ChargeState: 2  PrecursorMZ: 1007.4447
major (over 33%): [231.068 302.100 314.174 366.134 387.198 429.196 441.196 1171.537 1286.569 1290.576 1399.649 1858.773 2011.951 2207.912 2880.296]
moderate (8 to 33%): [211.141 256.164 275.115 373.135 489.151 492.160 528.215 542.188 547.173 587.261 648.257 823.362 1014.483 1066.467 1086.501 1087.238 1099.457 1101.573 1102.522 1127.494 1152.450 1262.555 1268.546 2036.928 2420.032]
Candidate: DDAIAELDTLNEDSYKDS (highly likely)
PTMs: none | Calculated mass: 2012.8698 Da | Bond coverage: 5 of 17 | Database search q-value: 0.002 | Stretches of unproven order: I4-E6, D8-N11, E12-S18
Explained peaks: 231.068 [b2] | 302.100 [b3] | 314.174 [internal IAE] | 366.134 [internal DSY] | 1171.537 [b11] | 1268.546 [y11-H2O] | 1286.569 [y11] | 1399.649 [y12]

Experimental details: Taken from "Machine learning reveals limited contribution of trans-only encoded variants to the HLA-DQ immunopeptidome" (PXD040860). The sample derives from Homo sapiens. Peptides analyzed as is, no protease digest. Measurements were performed with TripleTOF 5600 as the instrument.